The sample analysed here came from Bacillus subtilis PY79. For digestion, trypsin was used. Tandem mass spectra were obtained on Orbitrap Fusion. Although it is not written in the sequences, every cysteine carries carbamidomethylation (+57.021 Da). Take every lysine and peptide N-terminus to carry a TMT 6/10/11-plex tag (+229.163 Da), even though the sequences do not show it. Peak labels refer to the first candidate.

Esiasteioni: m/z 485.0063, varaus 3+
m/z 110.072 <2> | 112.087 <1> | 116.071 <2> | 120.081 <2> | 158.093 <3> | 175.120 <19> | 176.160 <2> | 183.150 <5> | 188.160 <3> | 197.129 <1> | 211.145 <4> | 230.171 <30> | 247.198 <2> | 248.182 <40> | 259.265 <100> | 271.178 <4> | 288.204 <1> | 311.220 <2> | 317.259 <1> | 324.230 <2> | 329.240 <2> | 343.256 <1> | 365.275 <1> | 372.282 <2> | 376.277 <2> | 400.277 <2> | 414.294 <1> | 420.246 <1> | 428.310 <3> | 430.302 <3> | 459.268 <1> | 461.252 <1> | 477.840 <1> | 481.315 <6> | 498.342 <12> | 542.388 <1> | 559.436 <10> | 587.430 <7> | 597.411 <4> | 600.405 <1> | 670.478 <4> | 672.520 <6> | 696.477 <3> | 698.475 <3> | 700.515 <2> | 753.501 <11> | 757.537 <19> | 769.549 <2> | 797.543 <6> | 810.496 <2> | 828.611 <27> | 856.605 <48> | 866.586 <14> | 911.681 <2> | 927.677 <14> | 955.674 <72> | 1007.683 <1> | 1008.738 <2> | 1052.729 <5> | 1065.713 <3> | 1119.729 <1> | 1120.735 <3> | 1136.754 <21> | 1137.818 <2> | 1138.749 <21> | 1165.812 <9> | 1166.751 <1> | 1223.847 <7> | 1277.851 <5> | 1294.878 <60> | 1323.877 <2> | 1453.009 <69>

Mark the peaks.
175.120 y1, 288.204 y2, 498.342 y4, 597.411 y5, 696.477 y6, 753.501 y7, 866.586 y8, 587.430 b1, 700.515 b2, 757.537 b3, 856.605 b4, 955.674 b5, 1052.729 b6, 1165.812 b7, 158.093 y1-NH3, 271.178 y2-NH3, 481.315 y4-NH3, 559.436 a1, 672.520 a2, 828.611 a4, 927.677 a5, 1137.818 a7, 1453.009 precursor, 324.230 internal PIL, 112.087 immonium R-NH3, 230.171 whole tag

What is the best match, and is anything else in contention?
KLGVVPILR, firm

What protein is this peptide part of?
Uracil phosphoribosyltransferase (upp, P39149), residues 71 to 79.

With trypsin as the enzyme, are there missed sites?
Missed cleavage count: 1; located after K1.

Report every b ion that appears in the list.
b1, b2, b3, b4, b5, b6 and b7.